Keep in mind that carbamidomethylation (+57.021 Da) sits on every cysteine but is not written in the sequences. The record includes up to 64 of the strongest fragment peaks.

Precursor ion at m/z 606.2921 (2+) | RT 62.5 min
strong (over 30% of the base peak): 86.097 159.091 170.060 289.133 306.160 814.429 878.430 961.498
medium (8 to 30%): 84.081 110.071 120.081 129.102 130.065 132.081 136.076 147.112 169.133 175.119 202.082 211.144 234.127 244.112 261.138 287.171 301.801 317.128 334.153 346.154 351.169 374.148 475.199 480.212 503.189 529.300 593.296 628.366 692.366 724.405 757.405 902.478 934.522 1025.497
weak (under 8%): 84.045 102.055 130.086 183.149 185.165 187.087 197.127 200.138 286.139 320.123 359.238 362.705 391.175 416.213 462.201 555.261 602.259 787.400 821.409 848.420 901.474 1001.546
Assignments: 147.112 y1 +K; 351.169 y3 +GM(+15.99); 480.212 y4 +E; 593.296 y5 +L; 692.366 y6 +V; 821.409 y7 +E; 878.430 y8 +G; 1025.497 y9 +F; 334.153 b2 +WF; 391.175 b3 +G; 129.102 y1-H2O; 130.086 y1-NH3; 287.171 y3-CH4SO; 416.213 y4-CH4SO; 462.201 y4-H2O; 529.300 y5-CH4SO; 628.366 y6-CH4SO; 757.405 y7-CH4SO; 814.429 y8-CH4SO; 961.498 y9-CH4SO; 306.160 a2; 286.139 internal-GEV; 84.045 immonium E-H2O; 84.081 immonium K-NH3; 86.097 immonium L/I; 102.055 immonium E; 120.081 immonium F; 159.091 immonium W
First choice: WFGEVLEGM(+15.99)K
P(correct): 99%
Mods: oxidation on M9 | Monoisotopic mass: 1210.5692 Da | Error: +0.3 ppm | Bonds covered: 8 of 9 | Residues the ladder does not order: G8-M9

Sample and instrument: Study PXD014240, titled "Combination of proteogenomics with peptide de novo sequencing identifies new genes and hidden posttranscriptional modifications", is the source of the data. Source organism: Sordaria macrospora. The sample: strain: R19027 (wild type); genotype: wild type; genome: PRJNA391581; material: mycelium; time: 7 days; medium: BMM liquid medium; method: trypsin digestion, pH 8. For digestion, trypsin was used.